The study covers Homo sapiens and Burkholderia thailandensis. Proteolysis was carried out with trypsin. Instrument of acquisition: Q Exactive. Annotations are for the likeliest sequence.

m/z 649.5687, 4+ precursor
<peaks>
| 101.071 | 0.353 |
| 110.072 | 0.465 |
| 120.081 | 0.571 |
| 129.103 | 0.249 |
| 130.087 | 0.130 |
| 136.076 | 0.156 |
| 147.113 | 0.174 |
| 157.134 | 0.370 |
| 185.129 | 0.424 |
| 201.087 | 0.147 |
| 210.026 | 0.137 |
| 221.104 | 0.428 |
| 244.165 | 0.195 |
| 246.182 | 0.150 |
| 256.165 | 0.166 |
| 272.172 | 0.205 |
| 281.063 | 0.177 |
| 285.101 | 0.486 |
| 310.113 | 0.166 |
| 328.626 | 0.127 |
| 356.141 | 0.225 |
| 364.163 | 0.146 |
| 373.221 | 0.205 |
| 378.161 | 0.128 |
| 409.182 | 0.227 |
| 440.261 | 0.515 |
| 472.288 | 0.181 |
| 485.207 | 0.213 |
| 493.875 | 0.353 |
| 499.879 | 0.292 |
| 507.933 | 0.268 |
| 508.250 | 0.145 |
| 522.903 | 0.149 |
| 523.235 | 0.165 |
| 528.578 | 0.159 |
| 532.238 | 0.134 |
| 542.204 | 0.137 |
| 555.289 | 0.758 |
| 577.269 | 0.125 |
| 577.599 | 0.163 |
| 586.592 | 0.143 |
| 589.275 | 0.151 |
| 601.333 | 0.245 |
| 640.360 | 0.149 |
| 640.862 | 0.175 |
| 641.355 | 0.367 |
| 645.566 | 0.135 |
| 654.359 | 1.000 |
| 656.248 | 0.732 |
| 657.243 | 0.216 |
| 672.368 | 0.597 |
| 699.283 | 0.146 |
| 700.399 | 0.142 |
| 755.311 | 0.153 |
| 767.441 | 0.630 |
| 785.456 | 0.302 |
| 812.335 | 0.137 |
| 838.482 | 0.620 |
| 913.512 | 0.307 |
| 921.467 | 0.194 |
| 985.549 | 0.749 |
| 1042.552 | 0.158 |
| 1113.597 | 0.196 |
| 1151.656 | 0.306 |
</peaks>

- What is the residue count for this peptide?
  It has 24 residues.

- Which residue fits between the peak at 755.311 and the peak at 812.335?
  The distance between the peaks is 57.024, which fits the residue mass of glycine (G), 57.021.

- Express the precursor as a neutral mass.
  2594.246 Da. Working: subtract the proton mass 1.00728 from the m/z, then multiply by 4.

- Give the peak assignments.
  147.113 is y_1+, 246.182 is y_2+, 440.261 is y_4+, 555.289 is y_5+, 654.359 is y_6+, 767.441 is y_7+, 838.482 is y_8+, 985.549 is y_9+, 285.101 is b_2+, 356.141 is b_3+, 542.204 is b_5+, 656.248 is b_6+, 328.626 is b_6++, 755.311 is b_7+, 378.161 is b_7++, 812.335 is b_8+, 499.879 is b_14+++, 586.592 is b_16+++, 129.103 is y_1-H2O+, 130.087 is y_1-NH3+, 221.104 is b_2-CH4SO+, 157.134 is internal-AL-CO, 185.129 is internal-AL, 310.113 is internal-DGH, 409.182 is internal-VDGH, 110.072 is imm(H), 120.081 is imm(F)

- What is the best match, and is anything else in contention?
  M[Oxidation]HAGENVGM[Oxidation]GKDHTLFALVDGHVK
Conf.: 0.98

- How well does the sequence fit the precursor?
  Calculated m/z: 649.5665; error: +3.4 ppm.